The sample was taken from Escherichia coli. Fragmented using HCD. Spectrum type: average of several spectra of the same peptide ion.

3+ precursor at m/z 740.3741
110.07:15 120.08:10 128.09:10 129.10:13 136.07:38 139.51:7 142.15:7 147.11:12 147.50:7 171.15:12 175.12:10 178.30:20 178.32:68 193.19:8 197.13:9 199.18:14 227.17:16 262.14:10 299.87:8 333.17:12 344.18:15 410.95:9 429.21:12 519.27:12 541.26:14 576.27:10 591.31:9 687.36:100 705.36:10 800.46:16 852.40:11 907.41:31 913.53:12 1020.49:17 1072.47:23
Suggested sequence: LLVDN[Deamidated]NSEGEYAIIPASVADK
Assignment confidence: low, 45%
Other candidates: LLVDNN[Deamidated]SEGEYAIIPASVADK (low, 45%)
The peaks do not settle the modification site.
Identified fragments for the leading candidate:
129.10 → y1-H2O
136.07 → imm. Y
147.11 → y1
199.18 → a2
227.17 → b2
262.14 → y2
333.17 → y3
344.18 → y7(2+)
519.27 → y5
541.26 → int. PASVAD
687.36 → y7
800.46 → y8
913.53 → y9
1072.47 → b10